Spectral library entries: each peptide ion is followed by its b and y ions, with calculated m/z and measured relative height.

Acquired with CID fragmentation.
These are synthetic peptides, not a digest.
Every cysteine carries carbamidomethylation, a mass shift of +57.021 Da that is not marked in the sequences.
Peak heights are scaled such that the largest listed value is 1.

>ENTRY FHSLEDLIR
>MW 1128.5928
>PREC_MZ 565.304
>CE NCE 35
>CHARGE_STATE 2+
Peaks
175.119: 0.020 "y1"
285.135: 0.520 "b2"
288.203: 0.030 "y2"
372.167: 0.070 "b3"
401.287: 0.090 "y3"
478.248: 0.010 "b8(2+)"
485.251: 0.080 "b4"
491.769: 0.290 "y8(2+)"
516.314: 0.100 "y4"
614.293: 0.040 "b5"
645.357: 0.090 "y5"
729.320: 0.070 "b6"
758.441: 0.170 "y6"
842.404: 0.030 "b7"
845.473: 1.000 "y7"
955.488: 0.030 "b8"

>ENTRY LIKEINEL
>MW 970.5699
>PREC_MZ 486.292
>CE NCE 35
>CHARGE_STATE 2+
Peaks
227.175: 0.420 "b2"
242.660: 0.140 "b4(2+)"
261.145: 0.080 "y2"
355.270: 0.120 "b3"
356.224: 0.030 "b6(2+)"
373.208: 0.040 "y6(2+)"
375.187: 0.180 "y3"
420.745: 0.550 "b7(2+)"
429.750: 0.070 "y7(2+)"
597.397: 0.280 "b5"
617.314: 0.100 "y5"
711.440: 0.140 "b6"
745.409: 1.000 "y6"
840.483: 0.230 "b7"
858.493: 0.060 "y7"

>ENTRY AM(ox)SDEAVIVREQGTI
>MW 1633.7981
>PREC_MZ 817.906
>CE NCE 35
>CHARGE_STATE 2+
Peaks
290.171: 0.020 "y3"
401.725: 0.020 "y7(2+)"
418.230: 0.040 "y4"
421.139: 0.040 "b4"
547.272: 0.030 "y5"
550.181: 0.050 "b5"
607.841: 0.010 "y11(2+)"
609.295: 0.020 "b11(2+)"
621.218: 0.110 "b6"
673.324: 0.150 "b12(2+)"
701.835: 0.300 "b13(2+)"
703.373: 1.000 "y6"
708.870: 0.020 "y13(2+)"
720.287: 0.410 "b7"
752.359: 0.430 "b14(2+)"
782.388: 0.010 "y14(2+)"
802.442: 0.580 "y7"
833.371: 0.230 "b8"
915.526: 0.890 "y8"
932.439: 0.450 "b9"
1014.594: 0.290 "y9"
1085.631: 0.140 "y10"
1088.541: 0.200 "b10"
1214.674: 0.070 "y11"
1217.583: 0.160 "b11"
1329.701: 0.030 "y12"
1345.642: 0.140 "b12"
1402.663: 0.030 "b13"
1416.733: 0.100 "y13"